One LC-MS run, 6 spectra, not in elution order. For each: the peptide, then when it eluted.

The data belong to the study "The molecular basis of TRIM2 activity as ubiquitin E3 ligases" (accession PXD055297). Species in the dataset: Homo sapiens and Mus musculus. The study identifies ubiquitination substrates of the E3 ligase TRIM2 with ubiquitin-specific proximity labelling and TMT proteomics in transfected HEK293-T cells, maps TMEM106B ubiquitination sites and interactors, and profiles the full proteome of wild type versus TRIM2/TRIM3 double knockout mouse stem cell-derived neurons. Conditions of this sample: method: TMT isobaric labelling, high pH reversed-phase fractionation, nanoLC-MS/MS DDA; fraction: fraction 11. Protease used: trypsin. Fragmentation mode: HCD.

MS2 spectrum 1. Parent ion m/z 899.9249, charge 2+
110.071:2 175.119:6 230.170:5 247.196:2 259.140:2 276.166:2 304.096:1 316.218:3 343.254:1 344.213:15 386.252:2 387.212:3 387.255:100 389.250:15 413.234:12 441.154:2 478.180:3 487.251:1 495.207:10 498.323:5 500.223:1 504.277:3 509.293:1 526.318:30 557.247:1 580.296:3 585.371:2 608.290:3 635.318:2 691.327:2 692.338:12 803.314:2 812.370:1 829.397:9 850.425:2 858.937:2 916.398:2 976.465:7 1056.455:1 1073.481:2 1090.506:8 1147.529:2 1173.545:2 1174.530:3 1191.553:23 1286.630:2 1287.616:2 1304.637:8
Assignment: (tmt)-NC(triox)LTNFHGMDLTR (confidence 90%)
Peak annotations: {"immonium H": 110.071, "y1": 175.119, "cleaved tag": 230.170, "y2-NH3": 259.140, "y2": 276.166, "int GMD": 304.096, "a1": 316.218, "b1": 344.213, "y3": 389.250, "int HGMD": 441.154, "b2-NH3": 478.180, "y4-NH3": 487.251, "b2": 495.207, "int TNFH": 500.223, "y4": 504.277, "a3": 580.296, "b3": 608.290, "y5": 635.318, "b4-H2O": 691.327, "y6": 692.338, "y7-NH3": 812.370, "y7": 829.397, "y8": 976.465, "y9-NH3": 1073.481, "y9": 1090.506, "y10-H2O": 1173.545, "y10-NH3": 1174.530, "y10": 1191.553, "y11-H2O": 1286.630, "y11-NH3": 1287.616, "y11": 1304.637}
Recorded at 64.7 min

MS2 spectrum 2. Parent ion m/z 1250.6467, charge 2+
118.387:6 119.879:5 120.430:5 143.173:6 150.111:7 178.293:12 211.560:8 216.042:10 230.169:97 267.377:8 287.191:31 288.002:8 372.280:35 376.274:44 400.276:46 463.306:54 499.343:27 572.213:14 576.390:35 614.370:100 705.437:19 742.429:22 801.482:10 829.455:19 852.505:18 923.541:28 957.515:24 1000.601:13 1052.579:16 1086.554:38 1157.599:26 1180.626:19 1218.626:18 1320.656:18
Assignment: (tmt)-GIVDQSQQ(deam)AYQEAFEISK(tmt) (confidence 95%)
Peak annotations: {"cleaved tag": 230.169, "b1": 287.191, "a2": 372.280, "y1": 376.274, "b2": 400.276, "y2": 463.306, "b3": 499.343, "y3": 576.390, "b4": 614.370, "y4": 705.437, "b5": 742.429, "b6": 829.455, "y5": 852.505, "y6": 923.541, "b7": 957.515, "y7": 1052.579, "b8": 1086.554, "b9": 1157.599, "y8": 1180.626, "b10": 1320.656}
Recorded at 79.0 min

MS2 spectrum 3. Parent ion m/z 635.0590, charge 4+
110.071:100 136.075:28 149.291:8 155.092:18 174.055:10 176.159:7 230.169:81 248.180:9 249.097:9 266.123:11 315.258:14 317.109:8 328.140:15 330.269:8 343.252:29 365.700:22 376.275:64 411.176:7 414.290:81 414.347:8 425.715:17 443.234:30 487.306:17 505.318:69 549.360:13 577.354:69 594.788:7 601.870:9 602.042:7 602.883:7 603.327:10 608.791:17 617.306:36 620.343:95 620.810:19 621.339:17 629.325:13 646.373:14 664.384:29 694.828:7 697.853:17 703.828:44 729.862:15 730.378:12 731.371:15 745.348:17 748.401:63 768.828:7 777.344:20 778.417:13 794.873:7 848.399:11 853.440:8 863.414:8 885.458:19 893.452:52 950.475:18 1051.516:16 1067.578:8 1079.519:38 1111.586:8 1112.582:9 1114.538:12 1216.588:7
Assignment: (tmt)-LAYSNDGEHW(kyn)M(ox)VHQDEK(tmt) (confidence 90%)
Peak annotations: {"immonium H": 110.071, "immonium Y": 136.075, "cleaved tag": 230.169, "int HQ": 266.123, "a1": 315.258, "int SND": 317.109, "int HW(kyn)": 328.140, "b1": 343.252, "y4-H2O++": 365.700, "y1": 376.275, "b2": 414.290, "y5++": 443.234, "y2-H2O": 487.306, "y2": 505.318, "a3": 549.360, "b3": 577.354, "b9++": 608.791, "y3": 620.343, "b4-H2O": 646.373, "b4": 664.384, "b10-H2O++": 694.828, "b10++": 703.828, "y4-NH3": 731.371, "y4": 748.401, "b11-NH3++": 768.828, "b11++": 777.344, "y5": 885.458, "b6": 893.452, "b7": 950.475, "a8": 1051.516, "b8": 1079.519, "y7-NH3": 1114.538}
Recorded at 40.9 min

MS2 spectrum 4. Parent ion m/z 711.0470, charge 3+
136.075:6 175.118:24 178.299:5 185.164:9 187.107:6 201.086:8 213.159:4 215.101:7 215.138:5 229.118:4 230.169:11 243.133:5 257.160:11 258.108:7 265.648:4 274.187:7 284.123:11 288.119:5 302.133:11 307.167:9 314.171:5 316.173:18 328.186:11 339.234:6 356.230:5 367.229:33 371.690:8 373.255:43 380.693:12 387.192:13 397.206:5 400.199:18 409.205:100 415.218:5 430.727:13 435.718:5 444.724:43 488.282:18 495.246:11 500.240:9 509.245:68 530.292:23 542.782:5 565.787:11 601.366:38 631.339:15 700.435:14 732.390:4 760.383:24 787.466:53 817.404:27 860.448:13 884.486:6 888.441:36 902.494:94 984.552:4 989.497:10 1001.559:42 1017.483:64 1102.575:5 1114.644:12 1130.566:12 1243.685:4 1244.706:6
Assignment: (tmt)-HYTEGAELVDSVLDVVR (confidence 99%)
Peak annotations: {"immonium Y": 136.075, "y1": 175.118, "int LV-CO": 185.164, "int SV": 187.107, "int AE": 201.086, "int LV": 213.159, "int VD": 215.101, "int EL-CO": 215.138, "int LD": 229.118, "cleaved tag": 230.169, "int EL": 243.133, "y2-NH3": 257.160, "int EGA": 258.108, "b2++": 265.648, "y2": 274.187, "int VDS-H2O": 284.123, "int TEG": 288.119, "int VDS": 302.133, "b3-H2O++": 307.167, "int AEL": 314.171, "b3++": 316.173, "int LVD": 328.186, "a1": 339.234, "y3-NH3": 356.230, "b1": 367.229, "b4-H2O++": 371.690, "y3": 373.255, "b4++": 380.693, "b5-H2O++": 400.199, "b5++": 409.205, "int LVDS": 415.218, "b6-H2O++": 435.718, "b6++": 444.724, "y4": 488.282, "b7-H2O++": 500.240, "b7++": 509.245, "b2": 530.292, "b8++": 565.787, "y5": 601.366, "b3": 631.339, "y6": 700.435, "a4": 732.390, "b4": 760.383, "y7": 787.466, "b5": 817.404, "a6": 860.448, "y8-H2O": 884.486, "b6": 888.441, "y8": 902.494, "y9": 1001.559, "b7": 1017.483, "a8": 1102.575, "y10": 1114.644, "b8": 1130.566, "y11": 1243.685}
Recorded at 86.5 min

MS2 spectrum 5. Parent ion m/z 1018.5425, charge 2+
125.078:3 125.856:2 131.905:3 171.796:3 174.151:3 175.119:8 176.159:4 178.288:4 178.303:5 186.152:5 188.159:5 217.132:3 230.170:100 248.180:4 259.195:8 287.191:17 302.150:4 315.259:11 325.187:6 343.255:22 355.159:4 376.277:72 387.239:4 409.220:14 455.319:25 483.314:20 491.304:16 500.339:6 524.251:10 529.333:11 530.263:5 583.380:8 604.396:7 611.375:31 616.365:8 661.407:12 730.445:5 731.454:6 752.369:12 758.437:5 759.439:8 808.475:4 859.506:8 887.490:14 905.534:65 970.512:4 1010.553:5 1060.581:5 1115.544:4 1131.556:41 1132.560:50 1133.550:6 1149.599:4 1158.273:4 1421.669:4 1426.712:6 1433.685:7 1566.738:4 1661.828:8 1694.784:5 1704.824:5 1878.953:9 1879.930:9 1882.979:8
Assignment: (tmt)-GPVQFEEDPFGLDK(tmt) (confidence 99%)
Peak annotations: {"cleaved tag": 230.170, "a1": 259.195, "b1": 287.191, "int PFG": 302.150, "int PVQ": 325.187, "y1": 376.277, "a3": 455.319, "b3": 483.314, "y2": 491.304, "int PFGLD": 530.263, "a4": 583.380, "y3": 604.396, "b4": 611.375, "y4": 661.407, "a5": 730.445, "b5": 758.437, "y5": 808.475, "b6": 887.490, "y6": 905.534, "b8": 1131.556, "y8-NH3": 1132.560, "y8": 1149.599}
Recorded at 84.0 min

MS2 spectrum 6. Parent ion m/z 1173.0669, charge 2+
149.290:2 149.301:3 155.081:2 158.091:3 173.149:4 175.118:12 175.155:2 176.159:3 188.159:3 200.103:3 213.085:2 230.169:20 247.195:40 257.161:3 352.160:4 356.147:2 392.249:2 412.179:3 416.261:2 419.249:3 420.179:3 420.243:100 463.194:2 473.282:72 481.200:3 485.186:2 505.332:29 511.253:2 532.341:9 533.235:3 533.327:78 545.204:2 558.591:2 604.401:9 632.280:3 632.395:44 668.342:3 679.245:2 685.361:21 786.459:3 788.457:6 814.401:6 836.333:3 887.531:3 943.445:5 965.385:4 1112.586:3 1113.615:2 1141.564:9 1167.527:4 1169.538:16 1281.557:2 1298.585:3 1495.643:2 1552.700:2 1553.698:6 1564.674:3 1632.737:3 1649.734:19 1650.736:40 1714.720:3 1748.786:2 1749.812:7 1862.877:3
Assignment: (tmt)-W(kyn)IVPGGGM(ox)EPEEEPDGAAVR (confidence 85%)
Peak annotations: {"int PG": 155.081, "y1-NH3": 158.091, "y1": 175.118, "int GAA": 200.103, "int PD": 213.085, "cleaved tag": 230.169, "y2-NH3": 257.161, "int EPE": 356.147, "a1": 392.249, "int PDGAA": 412.179, "y4": 416.261, "b1": 420.243, "y5": 473.282, "int EPEE": 485.186, "a2": 505.332, "int PDGAAV": 511.253, "b2": 533.327, "int PGGGM(ox)E": 545.204, "a3": 604.401, "b3": 632.395, "y7": 685.361, "y8": 814.401, "y9": 943.445, "b9-CH4SO": 1112.586, "y11": 1169.538, "y12-NH3": 1281.557, "y12": 1298.585, "y17-CH4SO": 1649.734}
Recorded at 60.5 min